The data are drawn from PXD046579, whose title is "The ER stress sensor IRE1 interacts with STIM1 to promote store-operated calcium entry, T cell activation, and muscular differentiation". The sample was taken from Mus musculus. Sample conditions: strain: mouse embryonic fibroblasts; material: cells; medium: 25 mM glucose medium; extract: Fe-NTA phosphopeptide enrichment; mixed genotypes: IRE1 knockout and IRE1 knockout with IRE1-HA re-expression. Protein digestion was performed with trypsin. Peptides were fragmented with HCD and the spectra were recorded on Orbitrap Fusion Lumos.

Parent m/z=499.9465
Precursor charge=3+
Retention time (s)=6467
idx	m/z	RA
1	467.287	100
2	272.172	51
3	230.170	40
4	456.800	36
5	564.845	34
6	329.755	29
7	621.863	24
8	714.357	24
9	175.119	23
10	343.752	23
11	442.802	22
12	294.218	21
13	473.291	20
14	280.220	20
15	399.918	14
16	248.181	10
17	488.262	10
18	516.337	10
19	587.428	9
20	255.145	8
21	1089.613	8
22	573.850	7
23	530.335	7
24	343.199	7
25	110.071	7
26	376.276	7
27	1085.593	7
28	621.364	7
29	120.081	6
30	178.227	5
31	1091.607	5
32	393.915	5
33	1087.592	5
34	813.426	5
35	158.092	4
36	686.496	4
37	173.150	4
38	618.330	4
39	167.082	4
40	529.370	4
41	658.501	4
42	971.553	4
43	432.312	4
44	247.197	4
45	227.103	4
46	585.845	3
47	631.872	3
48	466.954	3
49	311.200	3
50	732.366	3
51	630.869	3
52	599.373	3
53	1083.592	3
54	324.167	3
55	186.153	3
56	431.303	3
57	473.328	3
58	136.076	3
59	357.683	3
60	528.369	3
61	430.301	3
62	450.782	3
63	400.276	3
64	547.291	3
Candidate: (tmt)-K(tmt)VPEFS(ph)PR (confidence 99%)
Calculated monoisotopic mass: 1496.8158 Da
Share of listed intensity explained: 58%
Bonds covered: 6 of 7
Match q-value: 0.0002
Protein: Structure-specific endonuclease subunit SLX4 (Slx4, Q6P1D7)
Residues: 983-990
Organism: Mus musculus
Precursor neutral mass: 1496.818 Da
Residues whose order the peaks leave open: P3-E4
What each peak is:
m/z 120.081: imm F
m/z 158.092: y1-NH3
m/z 175.119: y1
m/z 227.103: internal PE
m/z 230.170: whole tag
m/z 255.145: y2-NH3
m/z 272.172: y2
m/z 294.218: b1(2+)
m/z 343.752: b2(2+)
m/z 357.683: y6-H3PO4(2+)
m/z 456.800: b4(2+)
m/z 467.287: p-H3PO4(3+)
m/z 488.262: y4-H3PO4
m/z 530.335: b5(2+)
m/z 564.845: b6-H3PO4(2+)
m/z 587.428: b1
m/z 658.501: a2
m/z 686.496: b2
m/z 714.357: y6-H3PO4
m/z 813.426: y7-H3PO4